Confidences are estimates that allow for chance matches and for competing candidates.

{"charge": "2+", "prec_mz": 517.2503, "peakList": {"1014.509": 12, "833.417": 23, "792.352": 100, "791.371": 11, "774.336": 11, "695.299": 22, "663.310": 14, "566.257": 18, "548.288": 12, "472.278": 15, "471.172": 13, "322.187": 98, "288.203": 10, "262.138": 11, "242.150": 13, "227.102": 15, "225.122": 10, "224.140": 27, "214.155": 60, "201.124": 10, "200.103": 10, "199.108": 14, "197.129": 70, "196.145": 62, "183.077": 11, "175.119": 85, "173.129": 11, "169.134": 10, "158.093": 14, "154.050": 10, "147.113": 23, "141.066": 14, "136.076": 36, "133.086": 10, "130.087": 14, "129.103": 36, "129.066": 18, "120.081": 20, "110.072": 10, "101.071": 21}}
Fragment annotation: y1 +R (175.119), y2 +F (322.187), y4 +ED (566.257), y5 +E (695.299), y6 +P (792.352), b2 +QL (242.150), y1-NH3 (158.093), y6-H2O (774.336), b2-H2O (224.140), b2-NH3 (225.122), a1 (101.071), a2 (214.155), internal PE-CO (199.108), internal PE (227.102), internal PEED (471.172), F immonium (120.081)
Sequence: QLPEEDFR (99%)
PTMs: none
Chemical formula: C45H68N12O16
Calculated mass: 1032.4876 Da
Share of listed intensity explained: 54%
Backbone bonds with an ion: 5 of 7
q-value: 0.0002
Measured neutral mass: 1032.486 Da

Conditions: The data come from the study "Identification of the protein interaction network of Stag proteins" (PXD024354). The analysed material came from Homo sapiens. Experimental condition: strain: HCT116 RAD21-mAID-mClover OsTIR1; material: chromatin-bound protein immunoprecipitate. The protein sample was treated with trypsin for digestion. Spectra from Q Exactive. Peaks come from MaxQuant's processed lists, in which most multiply charged fragments are given as 1+.